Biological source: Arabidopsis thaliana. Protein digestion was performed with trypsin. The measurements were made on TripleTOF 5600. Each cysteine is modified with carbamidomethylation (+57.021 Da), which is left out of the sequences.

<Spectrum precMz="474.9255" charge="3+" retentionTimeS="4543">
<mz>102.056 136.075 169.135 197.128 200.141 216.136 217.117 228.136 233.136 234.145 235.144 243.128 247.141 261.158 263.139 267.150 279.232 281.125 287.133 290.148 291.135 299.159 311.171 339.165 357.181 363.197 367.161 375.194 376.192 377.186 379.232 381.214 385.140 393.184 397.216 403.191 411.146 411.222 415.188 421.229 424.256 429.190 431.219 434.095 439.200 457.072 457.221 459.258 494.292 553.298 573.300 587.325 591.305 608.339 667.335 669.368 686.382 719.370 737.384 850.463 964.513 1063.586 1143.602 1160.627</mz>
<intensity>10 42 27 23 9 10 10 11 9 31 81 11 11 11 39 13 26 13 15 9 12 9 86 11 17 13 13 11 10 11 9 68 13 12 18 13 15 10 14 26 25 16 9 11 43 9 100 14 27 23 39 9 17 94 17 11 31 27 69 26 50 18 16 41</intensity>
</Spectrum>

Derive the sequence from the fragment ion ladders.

Precursor at m/z 474.9255 and 3+, hence neutral mass 1421.755 Da.

With water plus a proton (19.018) as the starting point, the y ladder from the C-terminus reads:
y2 234.145: +215.127 = a gap that could be K + S
y3 381.214: +147.069 = F
y4 494.292: +113.078 = L/I
y5 608.339: +114.047 = N
y6 737.384: +129.045 = E
y7 850.463: +113.079 = L/I
y8 964.513: +114.050 = N
y9 1063.586: +99.073 = V
y10 1160.627: +97.041 = P
Remaining mass between the last y ion and MH+: 262.13 = a gap that could be V + Y

b ions in order from the N-terminus, measured from a proton (1.007):
b2 263.139: +262.132 = a gap that could be V + Y
b4 459.258: +196.119 = a gap that could be P + V
b5 573.300: +114.042 = N
b6 686.382: +113.082 = L/I

The steps fix <262.132>PVNLENLF<215.127>, where a mass stands for residues that they leave open. Each L may be isoleucine.

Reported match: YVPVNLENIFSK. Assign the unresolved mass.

YV accounts for the 262.132 gap (calc. 262.132).
SK accounts for the 215.127 gap (calc. 215.127).
The whole peptide comes to 1421.755 Da, against 1421.755 measured.

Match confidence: almost certain
Identified fragments:
| m/z | ion |
|---|---|
| 234.145 | y2 +SK |
| 381.214 | y3 +F |
| 494.292 | y4 +I |
| 608.339 | y5 +N |
| 737.384 | y6 +E |
| 850.463 | y7 +L |
| 964.513 | y8 +N |
| 1063.586 | y9 +V |
| 1160.627 | y10 +P |
| 263.139 | b2 +YV |
| 459.258 | b4 +PV |
| 573.300 | b5 +N |
| 686.382 | b6 +L |
| 216.136 | y2-18 |
| 217.117 | y2-17 |
| 363.197 | y3-18 |
| 591.305 | y5-17 |
| 719.370 | y6-18 |
| 1143.602 | y10-17 |
| 669.368 | b6-17 |
| 235.144 | a2 |
| 169.135 | int(VP-28) |
| 197.128 | int(VP) |
| 261.158 | int(IF) |
| 311.171 | int(PVN) |
| 424.256 | int(PVNL) |
| 553.298 | int(PVNLE) |
| 667.335 | int(PVNLEN) |
| 102.056 | Imm-E |
| 136.075 | Imm-Y |